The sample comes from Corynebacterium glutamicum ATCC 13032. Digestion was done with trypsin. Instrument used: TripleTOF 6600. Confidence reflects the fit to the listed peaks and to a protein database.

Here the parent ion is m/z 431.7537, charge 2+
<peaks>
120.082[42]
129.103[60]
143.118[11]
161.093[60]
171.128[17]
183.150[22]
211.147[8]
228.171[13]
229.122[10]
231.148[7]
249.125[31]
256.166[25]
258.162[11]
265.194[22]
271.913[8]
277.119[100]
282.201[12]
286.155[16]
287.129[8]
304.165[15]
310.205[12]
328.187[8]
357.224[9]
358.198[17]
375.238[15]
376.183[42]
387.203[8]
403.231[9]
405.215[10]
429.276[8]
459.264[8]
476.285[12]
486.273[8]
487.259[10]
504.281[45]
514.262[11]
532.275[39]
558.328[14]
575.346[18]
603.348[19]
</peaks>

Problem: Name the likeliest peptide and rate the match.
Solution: VKFEVVAA
P(correct): 0.99

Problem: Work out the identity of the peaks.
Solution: 120.082 -> imm(F), 161.093 -> y2, 211.147 -> b2-NH3, 228.171 -> b2, 328.187 -> internal EVV, 357.224 -> b3-H2O, 375.238 -> b3, 376.183 -> internal FEV, 387.203 -> internal KFE-H2O, 405.215 -> internal KFE, 476.285 -> a4, 486.273 -> b4-H2O, 487.259 -> b4-NH3, 504.281 -> b4, 603.348 -> b5

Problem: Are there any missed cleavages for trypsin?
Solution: 1 altogether: after K2.

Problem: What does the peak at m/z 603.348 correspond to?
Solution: mz=603.348; ion=b5; description=the first 5 residues (VKFEV), charge 1+

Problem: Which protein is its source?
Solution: Large ribosomal subunit protein bL9 (rplI, Q8NLG1), residues 143 to 150.